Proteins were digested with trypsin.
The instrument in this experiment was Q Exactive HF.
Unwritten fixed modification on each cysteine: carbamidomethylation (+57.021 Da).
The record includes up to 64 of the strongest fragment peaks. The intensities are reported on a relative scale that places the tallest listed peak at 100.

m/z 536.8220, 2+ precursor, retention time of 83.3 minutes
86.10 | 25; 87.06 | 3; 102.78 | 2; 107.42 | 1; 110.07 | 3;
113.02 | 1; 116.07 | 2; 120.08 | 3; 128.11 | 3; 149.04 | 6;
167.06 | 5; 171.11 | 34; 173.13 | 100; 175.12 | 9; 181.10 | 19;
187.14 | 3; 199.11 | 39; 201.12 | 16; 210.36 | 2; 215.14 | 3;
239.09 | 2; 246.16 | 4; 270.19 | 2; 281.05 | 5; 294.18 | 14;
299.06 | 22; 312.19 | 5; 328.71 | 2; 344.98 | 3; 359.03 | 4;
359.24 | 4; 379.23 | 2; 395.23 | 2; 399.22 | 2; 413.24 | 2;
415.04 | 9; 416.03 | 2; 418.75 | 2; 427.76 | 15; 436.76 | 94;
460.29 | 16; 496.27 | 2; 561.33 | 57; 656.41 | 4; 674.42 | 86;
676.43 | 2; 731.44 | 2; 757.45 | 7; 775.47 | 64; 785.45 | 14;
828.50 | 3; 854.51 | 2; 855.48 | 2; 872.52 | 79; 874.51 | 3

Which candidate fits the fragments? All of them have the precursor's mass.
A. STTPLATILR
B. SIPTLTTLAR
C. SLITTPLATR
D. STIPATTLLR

B
Matched b and y ions stand at 2 for A, 11 for B, 5 for C and 4 for D.

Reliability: confident
Annotated peaks: 86.10 [L/I immonium], 171.11 [internal PT-CO], 173.13 [a2], 175.12 [y1], 181.10 [internal PT-H2O], 187.14 [internal TL-CO], 199.11 [internal PT], 201.12 [b2], 215.14 [internal TL], 246.16 [y2], 294.18 [internal IPT-H2O], 312.19 [internal IPT], 328.71 [y6-H2O++], 359.24 [y3], 379.23 [y7-H2O++], 399.22 [b4], 413.24 [internal PTLT], 427.76 [y8-H2O++], 436.76 [y8++], 460.29 [y4], 561.33 [y5], 656.41 [y6-H2O], 674.42 [y6], 757.45 [y7-H2O], 775.47 [y7], 854.51 [y8-H2O], 872.52 [y8]